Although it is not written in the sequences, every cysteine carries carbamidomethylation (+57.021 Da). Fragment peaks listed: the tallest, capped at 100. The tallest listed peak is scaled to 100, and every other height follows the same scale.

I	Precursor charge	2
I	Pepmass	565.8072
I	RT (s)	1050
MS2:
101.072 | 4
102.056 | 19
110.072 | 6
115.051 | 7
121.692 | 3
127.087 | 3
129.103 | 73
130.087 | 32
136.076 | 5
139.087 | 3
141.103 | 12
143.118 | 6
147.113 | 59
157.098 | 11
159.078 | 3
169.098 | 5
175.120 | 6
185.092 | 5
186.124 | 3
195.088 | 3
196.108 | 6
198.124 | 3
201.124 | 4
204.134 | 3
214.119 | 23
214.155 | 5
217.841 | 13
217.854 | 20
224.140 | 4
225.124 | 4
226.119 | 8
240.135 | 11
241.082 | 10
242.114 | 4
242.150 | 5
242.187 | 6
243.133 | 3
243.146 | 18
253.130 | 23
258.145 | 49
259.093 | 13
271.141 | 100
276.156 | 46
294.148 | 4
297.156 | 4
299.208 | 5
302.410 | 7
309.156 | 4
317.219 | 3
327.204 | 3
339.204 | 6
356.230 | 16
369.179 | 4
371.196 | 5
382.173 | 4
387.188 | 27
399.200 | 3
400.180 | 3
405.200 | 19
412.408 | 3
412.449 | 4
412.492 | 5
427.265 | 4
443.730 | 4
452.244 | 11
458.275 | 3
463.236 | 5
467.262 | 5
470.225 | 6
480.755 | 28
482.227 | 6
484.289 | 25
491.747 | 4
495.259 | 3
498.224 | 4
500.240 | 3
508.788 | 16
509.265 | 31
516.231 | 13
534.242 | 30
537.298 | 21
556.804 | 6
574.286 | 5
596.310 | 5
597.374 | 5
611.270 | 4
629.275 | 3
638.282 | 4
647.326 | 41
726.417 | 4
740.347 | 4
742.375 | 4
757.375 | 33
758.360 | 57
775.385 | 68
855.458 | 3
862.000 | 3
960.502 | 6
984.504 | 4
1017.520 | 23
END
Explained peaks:
* 129.103 = y1-H2O
* 775.385 = y6
* 147.113 = y1
* 758.360 = y6-NH3
* 258.145 = y2-H2O
* 276.156 = y2
* 647.326 = y5
* 757.375 = y6-H2O
* 130.087 = y1-NH3
* 509.265 = y7++
* 534.242 = y4
* 387.188 = y3-H2O
* 484.289 = b3
* 1017.520 = y7
* 102.056 = E immonium
* 405.200 = y3
* 356.230 = b2
* 259.093 = internal EE
* 516.231 = y4-H2O
* 241.082 = internal EE-H2O
* 556.804 = prec-H2O++
* 339.204 = b2-NH3
* 214.155 = internal QL-CO
* 467.262 = b3-NH3
* 371.196 = internal QLE
* 242.150 = internal QL
* 597.374 = b4
* 101.072 = Q immonium
* 726.417 = b5
* 225.124 = internal LE-H2O
* 984.504 = b7
* 855.458 = b6
* 243.133 = internal LE
ID: LK(+114.04)QLEEEK
How sure: 0.75
Alternatives: IK(+114.04)QLEEEK, 0.20
Mass alone cannot separate the I and L versions.
Neutral mass: 1129.600 Da

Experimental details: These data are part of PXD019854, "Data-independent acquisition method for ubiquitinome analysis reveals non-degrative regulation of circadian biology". The sample originates from Homo sapiens. Conditions of this sample: strain: U2OS; material: cells; treatment: MG132 (proteasome inhibitor); dose: 10 µM; time: 4 h; medium: DMEM with 10% fetal bovine serum; extract: diGly (K-ε-GG) antibody enrichment; fraction: pool P2. Proteins were cut into peptides with trypsin. Instrument and fragmentation method: Q Exactive, HCD.